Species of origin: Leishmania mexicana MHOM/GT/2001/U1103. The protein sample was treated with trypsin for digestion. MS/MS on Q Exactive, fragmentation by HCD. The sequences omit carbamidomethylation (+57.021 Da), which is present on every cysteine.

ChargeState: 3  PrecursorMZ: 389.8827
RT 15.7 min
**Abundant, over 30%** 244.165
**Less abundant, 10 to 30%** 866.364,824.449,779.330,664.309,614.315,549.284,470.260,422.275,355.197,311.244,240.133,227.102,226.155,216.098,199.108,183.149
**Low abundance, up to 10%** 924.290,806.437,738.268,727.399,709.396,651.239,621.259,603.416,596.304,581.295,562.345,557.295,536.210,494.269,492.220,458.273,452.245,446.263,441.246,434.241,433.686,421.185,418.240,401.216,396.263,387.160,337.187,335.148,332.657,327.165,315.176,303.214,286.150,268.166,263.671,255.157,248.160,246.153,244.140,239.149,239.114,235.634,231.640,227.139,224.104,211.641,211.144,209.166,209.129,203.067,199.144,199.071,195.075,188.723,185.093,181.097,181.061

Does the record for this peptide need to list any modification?
No modification to report.

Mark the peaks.
y_2 +PK (244.165), y_4 +PE (470.260), y_4^2 (235.634), y_5 +S (557.295), y_6 +G (614.315), y_7 +I (727.399), y_8 +P (824.449), b_2 +SQ (216.098), b_4 +KP (441.246), y_2-H2O (226.155), y_2-NH3 (227.139), y_3-H2O (355.197), y_4-H2O (452.245), y_6-H2O (596.304), y_8-H2O (806.437), b_2-NH3 (199.071), b_3-NH3 (327.165), internal-PI-CO (183.149), internal-SP (185.093), internal-PE-CO (199.108), internal-PI (211.144), internal-PE (227.102), internal-PIG (268.166), internal-KPIG (396.263), internal-PIGSPE (581.295)

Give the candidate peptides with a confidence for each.
SQKPIGSPEPK
How sure: 99%
Alternatives: nothing close

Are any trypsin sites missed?
Zero.

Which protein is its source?
Uncharacterized protein (LMXM_25_1840, E9AXR6), residues 374 to 384.

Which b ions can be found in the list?
b2 and b4.

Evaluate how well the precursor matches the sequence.
theoretical_mz=389.8838; error=-2.8 ppm.